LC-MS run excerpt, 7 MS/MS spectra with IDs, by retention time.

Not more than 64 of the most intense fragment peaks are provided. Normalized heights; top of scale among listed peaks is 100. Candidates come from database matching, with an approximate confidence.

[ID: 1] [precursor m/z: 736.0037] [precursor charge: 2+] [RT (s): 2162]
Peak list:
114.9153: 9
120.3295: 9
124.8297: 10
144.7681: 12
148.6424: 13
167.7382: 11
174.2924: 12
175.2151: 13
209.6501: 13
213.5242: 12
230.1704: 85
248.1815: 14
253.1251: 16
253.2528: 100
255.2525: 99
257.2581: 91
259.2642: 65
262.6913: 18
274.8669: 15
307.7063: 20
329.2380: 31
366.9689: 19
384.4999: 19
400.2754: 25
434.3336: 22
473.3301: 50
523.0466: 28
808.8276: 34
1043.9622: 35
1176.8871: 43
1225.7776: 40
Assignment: [+229.1629]-VAVAAK[+229.1629]PK[+229.1629] (0.90)
Modifications: a TMT 6/10/11-plex tag on the N-terminus, a TMT 6/10/11-plex tag on K6 and a TMT 6/10/11-plex tag on K8; Calculated monoisotopic mass: 1469.9902 Da; Residues the ladder does not order: V3-K6, P7-K8
Ions assigned: 230.1704 -> cleaved tag, 473.3301 -> y2+, 329.2380 -> b1+, 400.2754 -> b2+

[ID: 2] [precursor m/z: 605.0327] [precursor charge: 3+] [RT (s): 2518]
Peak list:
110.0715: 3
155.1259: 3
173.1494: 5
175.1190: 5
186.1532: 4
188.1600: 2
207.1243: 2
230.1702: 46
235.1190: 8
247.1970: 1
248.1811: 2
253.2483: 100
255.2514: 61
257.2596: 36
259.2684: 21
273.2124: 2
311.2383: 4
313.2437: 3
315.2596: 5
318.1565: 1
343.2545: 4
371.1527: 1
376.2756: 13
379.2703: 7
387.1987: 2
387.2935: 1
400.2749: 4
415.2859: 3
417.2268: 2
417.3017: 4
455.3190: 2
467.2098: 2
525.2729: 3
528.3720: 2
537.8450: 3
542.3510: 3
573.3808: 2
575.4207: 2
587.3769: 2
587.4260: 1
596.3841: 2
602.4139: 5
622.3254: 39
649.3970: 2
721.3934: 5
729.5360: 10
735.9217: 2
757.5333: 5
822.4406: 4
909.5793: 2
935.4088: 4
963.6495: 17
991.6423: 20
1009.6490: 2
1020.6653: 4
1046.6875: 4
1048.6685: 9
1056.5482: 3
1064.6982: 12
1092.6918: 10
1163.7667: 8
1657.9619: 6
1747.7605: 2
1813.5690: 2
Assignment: [+229.1629]-IGK[+229.1629]PHTVPC[+45.9877]K[+229.1629] (0.90)
Ions assigned: 230.1702 -> cleaved tag, 622.3254 -> y3+, 991.6423 -> b5+, 963.6495 -> a5+, 376.2756 -> y1+, 1064.6982 -> a6+, 729.5360 -> a3+, 1092.6918 -> b6+, 379.2703 -> b3++, 721.3934 -> y4+, 315.2596 -> a1+, 757.5333 -> b3+, 343.2545 -> b1+, 822.4406 -> y5+, 400.2749 -> b2+, 537.8450 -> b6-H2O++, 525.2729 -> y2+, 110.0715 -> immonium H, 1056.5482 -> y7+, 587.3769 -> b7-H2O++, 596.3841 -> b7++, 735.9217 -> y9++, 649.3970 -> internal GK[+229.1629]PH

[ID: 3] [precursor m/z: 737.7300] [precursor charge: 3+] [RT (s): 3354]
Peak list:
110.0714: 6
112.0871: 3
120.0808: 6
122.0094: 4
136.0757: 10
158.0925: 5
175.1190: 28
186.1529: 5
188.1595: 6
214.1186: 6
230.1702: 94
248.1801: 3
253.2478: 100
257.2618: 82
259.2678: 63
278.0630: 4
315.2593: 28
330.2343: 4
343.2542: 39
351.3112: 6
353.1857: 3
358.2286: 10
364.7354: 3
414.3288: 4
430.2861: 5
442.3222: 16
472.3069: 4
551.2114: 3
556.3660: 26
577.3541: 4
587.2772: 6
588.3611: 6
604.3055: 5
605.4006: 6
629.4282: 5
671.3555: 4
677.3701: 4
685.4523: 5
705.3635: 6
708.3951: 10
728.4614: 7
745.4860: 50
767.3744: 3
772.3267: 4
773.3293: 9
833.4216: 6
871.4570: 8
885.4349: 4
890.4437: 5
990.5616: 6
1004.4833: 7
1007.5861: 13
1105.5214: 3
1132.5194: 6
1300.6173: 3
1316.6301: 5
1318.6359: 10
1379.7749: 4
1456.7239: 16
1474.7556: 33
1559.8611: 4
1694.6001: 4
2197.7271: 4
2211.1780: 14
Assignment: [+229.1629]-IVNC[+45.9877]QGNTVFDNK[+229.1629]VR (0.90)
Ions assigned: 230.1702 -> cleaved tag, 745.4860 -> y4+, 343.2542 -> b1+, 175.1190 -> y1+, 315.2593 -> a1+, 556.3660 -> b3+, 442.3222 -> b2+, 2211.1780 -> parent+, 1007.5861 -> y6+, 728.4614 -> y4-NH3+, 1004.4833 -> b7+, 705.3635 -> b4+, 120.0808 -> immonium F, 990.5616 -> y6-NH3+, 833.4216 -> b5+, 158.0925 -> y1-NH3+, 890.4437 -> b6+, 414.3288 -> a2+, 677.3701 -> a4+, 885.4349 -> y13++, 364.7354 -> y4-NH3++, 112.0871 -> immonium R-NH3
Likely interfering peptide: [+229.1629]-LSFMYPSSTGR, charge 2, m/z 737.89; its peaks: 430.2861 -> b2+, 577.3541 -> b3+, 604.3055 -> y6+, 708.3951 -> b4+, 871.4570 -> b5+

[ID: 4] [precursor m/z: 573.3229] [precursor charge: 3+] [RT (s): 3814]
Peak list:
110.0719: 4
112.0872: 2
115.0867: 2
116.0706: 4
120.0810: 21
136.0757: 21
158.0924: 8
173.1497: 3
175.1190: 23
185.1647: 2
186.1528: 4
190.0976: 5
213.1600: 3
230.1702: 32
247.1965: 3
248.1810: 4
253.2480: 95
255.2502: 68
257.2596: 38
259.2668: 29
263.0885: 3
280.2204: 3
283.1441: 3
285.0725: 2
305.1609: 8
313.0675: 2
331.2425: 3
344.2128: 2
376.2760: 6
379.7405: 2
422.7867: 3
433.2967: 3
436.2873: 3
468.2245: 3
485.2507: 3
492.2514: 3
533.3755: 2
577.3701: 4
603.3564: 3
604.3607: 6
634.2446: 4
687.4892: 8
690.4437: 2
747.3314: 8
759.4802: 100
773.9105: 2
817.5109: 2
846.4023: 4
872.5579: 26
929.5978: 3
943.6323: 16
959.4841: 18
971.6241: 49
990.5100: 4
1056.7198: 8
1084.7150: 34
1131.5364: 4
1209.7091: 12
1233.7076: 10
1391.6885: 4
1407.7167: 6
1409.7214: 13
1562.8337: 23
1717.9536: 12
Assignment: [+229.1629]-K[+229.1629]GDIVLC[+45.9877]YFR (0.90)
Ions assigned: 759.4802 -> b3+, 971.6241 -> b5+, 1084.7150 -> b6+, 230.1702 -> cleaved tag, 872.5579 -> b4+, 175.1190 -> y1+, 136.0757 -> immonium Y, 120.0810 -> immonium F, 959.4841 -> y7+, 943.6323 -> a5+, 1717.9536 -> parent+, 1233.7076 -> b7+, 305.1609 -> y2-NH3+, 158.0924 -> y1-NH3+, 1056.7198 -> a6+, 747.3314 -> y5+, 634.2446 -> y4+, 846.4023 -> y6+, 1131.5364 -> y9+, 213.1600 -> internal IV, 468.2245 -> y3-NH3+, 263.0885 -> internal LC[+45.9877], 485.2507 -> y3+, 112.0872 -> immonium R-NH3, 285.0725 -> internal C[+45.9877]Y-CO, 313.0675 -> internal C[+45.9877]Y, 185.1647 -> internal IV-CO

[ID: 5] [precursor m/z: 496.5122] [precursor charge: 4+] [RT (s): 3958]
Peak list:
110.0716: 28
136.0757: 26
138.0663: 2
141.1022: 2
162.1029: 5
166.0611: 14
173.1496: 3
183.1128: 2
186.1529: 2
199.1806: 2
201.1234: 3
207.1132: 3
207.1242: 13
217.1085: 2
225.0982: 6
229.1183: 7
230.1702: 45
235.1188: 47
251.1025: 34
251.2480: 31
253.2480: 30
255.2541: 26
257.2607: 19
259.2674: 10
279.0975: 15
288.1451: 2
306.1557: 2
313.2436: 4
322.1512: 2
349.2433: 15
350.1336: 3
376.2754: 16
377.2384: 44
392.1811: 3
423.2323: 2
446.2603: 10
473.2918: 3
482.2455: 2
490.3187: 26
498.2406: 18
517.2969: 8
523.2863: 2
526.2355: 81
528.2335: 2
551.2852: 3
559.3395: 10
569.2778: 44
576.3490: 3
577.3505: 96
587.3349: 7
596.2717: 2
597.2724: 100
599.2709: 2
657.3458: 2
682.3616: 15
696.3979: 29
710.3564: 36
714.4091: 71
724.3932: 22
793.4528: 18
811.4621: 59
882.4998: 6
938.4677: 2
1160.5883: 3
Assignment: [+229.1629]-FC[+45.9877]ALIDYAPHSNK[+229.1629] (0.90)
Ions assigned: 597.2724 -> b3+, 577.3505 -> y3+, 526.2355 -> b2+, 714.4091 -> y4+, 811.4621 -> y5+, 235.1188 -> internal PH, 230.1702 -> cleaved tag, 377.2384 -> b1+, 569.2778 -> a3+, 710.3564 -> b4+, 251.1025 -> internal DY-CO, 696.3979 -> y4-H2O+, 110.0716 -> immonium H, 490.3187 -> y2+, 136.0757 -> immonium Y, 498.2406 -> a2+, 793.4528 -> y5-H2O+, 376.2754 -> y1+, 349.2433 -> a1+, 279.0975 -> internal DY, 682.3616 -> a4+, 207.1242 -> internal PH-CO, 559.3395 -> y3-H2O+, 229.1183 -> internal ID, 225.0982 -> internal HS, 882.4998 -> y6+, 1160.5883 -> y8+, 350.1336 -> internal DYA, 473.2918 -> y2-NH3+, 201.1234 -> internal ID-CO, 392.1811 -> internal IDY, 523.2863 -> y7++, 322.1512 -> internal PHS, 306.1557 -> internal APH, 938.4677 -> b6+

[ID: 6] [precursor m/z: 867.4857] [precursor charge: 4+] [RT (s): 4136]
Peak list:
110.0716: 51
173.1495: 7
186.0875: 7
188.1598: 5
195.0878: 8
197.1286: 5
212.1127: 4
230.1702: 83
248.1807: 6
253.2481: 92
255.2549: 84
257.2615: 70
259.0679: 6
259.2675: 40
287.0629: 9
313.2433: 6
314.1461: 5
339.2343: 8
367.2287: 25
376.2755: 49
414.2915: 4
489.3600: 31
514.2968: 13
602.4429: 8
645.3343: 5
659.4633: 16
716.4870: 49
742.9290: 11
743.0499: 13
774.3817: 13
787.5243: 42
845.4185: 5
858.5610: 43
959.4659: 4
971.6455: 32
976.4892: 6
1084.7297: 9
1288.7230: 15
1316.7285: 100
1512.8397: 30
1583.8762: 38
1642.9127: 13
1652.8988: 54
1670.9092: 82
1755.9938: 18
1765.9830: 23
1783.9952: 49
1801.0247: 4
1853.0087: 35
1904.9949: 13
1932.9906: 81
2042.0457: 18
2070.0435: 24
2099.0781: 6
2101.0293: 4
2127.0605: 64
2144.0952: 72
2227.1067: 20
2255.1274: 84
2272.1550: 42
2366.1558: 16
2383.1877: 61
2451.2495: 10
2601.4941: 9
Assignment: [+229.1629]-HFMEANK[+229.1629]PVASIC[+45.9877]HGQQILAAGGLLK[+229.1629] (0.90)
Taxon: Pisum sativum
Ions assigned: 1316.7285 -> b7+, 2255.1274 -> b16+, 230.1702 -> cleaved tag, 1670.9092 -> b11+, 1932.9906 -> b13+, 2127.0605 -> b15+, 2383.1877 -> b17+, 1652.8988 -> b11-H2O+, 110.0716 -> immonium H, 1783.9952 -> b12+, 716.4870 -> y5+, 376.2755 -> y1+, 858.5610 -> y7+, 787.5243 -> y6+, 1583.8762 -> b10+, 971.6455 -> y8+, 489.3600 -> y2+, 1512.8397 -> b9+, 367.2287 -> b1+, 2070.0435 -> b14+, 1765.9830 -> b12-H2O+, 2042.0457 -> a14+, 1755.9938 -> a12+, 659.4633 -> y4+, 2366.1558 -> b17-NH3+, 1288.7230 -> a7+, 1642.9127 -> a11+, 1904.9949 -> a13+, 514.2968 -> b2+, 774.3817 -> b4+, 287.0629 -> internal C[+45.9877]H, 1084.7297 -> y9+, 339.2343 -> a1+, 602.4429 -> y3+, 195.0878 -> internal HG, 186.0875 -> internal AN, 2099.0781 -> a15+, 259.0679 -> internal C[+45.9877]H-CO, 645.3343 -> b3+, 197.1286 -> internal PV, 845.4185 -> b5+, 314.1461 -> internal GQQ, 959.4659 -> b6+

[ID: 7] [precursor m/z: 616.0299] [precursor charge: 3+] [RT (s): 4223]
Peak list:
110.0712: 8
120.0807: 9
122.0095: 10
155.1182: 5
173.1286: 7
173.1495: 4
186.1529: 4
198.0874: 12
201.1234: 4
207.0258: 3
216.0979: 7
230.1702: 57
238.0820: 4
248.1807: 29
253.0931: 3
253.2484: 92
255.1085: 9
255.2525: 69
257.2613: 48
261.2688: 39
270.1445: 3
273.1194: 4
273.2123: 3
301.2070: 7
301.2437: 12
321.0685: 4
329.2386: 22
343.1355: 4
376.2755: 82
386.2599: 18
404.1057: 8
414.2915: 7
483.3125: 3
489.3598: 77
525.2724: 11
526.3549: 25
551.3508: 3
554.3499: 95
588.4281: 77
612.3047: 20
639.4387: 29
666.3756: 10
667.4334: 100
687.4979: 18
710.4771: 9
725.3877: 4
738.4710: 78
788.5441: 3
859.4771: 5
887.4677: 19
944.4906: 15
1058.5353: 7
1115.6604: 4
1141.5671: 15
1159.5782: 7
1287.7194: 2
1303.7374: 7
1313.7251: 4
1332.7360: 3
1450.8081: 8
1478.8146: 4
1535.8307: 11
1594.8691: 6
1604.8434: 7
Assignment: [+229.1629]-VGPALAC[+45.9877]GNTVVLK[+229.1629] (0.90)
Taxon: Pisum sativum
Ions assigned: 667.4334 -> b5+, 554.3499 -> b4+, 376.2755 -> y1+, 738.4710 -> b6+, 489.3598 -> y2+, 588.4281 -> y3+, 230.1702 -> cleaved tag, 639.4387 -> a5+, 526.3549 -> a4+, 329.2386 -> b1+, 887.4677 -> b7+, 386.2599 -> b2+, 687.4979 -> y4+, 1141.5671 -> b10-H2O+, 944.4906 -> b8+, 301.2437 -> a1+, 198.0874 -> internal NT-H2O, 710.4771 -> a6+, 255.1085 -> internal GNT-H2O, 1058.5353 -> b9+, 216.0979 -> internal NT, 173.1286 -> internal TV-CO, 1159.5782 -> b10+, 859.4771 -> a7+, 201.1234 -> internal TV, 321.0685 -> internal C[+45.9877]GN, 273.1194 -> internal GNT, 483.3125 -> b3+, 788.5441 -> y5+, 207.0258 -> internal C[+45.9877]G

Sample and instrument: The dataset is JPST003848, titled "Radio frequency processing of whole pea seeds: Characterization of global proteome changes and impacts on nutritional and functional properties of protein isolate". The sample was obtained from Lathyrus oleraceus subsp. oleraceus. Sample details: material: seed protein isolate. Digestion of the proteins employed trypsin. The spectra were recorded on Q Exactive.